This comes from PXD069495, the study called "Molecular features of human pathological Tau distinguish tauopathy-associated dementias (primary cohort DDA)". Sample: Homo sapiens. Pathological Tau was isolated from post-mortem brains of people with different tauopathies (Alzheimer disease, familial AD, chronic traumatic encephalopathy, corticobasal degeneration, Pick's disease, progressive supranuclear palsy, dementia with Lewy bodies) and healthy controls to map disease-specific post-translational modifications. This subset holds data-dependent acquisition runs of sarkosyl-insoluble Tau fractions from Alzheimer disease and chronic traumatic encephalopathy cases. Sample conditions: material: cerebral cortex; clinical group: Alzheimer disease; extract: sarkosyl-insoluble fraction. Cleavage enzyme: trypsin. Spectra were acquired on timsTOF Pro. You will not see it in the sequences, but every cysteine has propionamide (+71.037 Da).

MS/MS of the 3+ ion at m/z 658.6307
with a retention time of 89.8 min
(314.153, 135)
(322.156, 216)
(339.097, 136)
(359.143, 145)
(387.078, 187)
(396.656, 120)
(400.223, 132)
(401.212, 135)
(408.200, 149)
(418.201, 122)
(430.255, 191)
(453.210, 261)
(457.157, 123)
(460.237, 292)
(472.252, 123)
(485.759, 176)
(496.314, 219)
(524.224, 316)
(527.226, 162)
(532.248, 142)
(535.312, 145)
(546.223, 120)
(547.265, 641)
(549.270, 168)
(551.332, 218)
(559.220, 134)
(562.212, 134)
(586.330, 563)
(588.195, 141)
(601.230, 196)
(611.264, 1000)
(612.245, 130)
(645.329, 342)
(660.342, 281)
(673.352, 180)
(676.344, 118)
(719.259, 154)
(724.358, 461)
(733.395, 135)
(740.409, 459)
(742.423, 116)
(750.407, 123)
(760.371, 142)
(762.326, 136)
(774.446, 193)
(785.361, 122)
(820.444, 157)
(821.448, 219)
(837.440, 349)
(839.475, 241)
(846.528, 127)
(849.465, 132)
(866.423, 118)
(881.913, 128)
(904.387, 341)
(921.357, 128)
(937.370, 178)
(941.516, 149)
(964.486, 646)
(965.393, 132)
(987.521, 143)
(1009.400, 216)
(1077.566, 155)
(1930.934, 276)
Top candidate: MEDTEPFSAELLSAMM[Oxidation]R
Estimated confidence: medium
Other candidates: MEDTEPFSAELLSAM[Oxidation]MR [very low]
Protein match: Guanine nucleotide-binding protein G(o) subunit alpha (GNAO1, P09471)
Fragment annotation (best match): 322.156 is y2, 460.237 is y4-CH4SO, 524.224 is y4, 588.195 is b5-H2O, 611.264 is y5, 724.358 is y6, 837.440 is y7, 937.370 is b8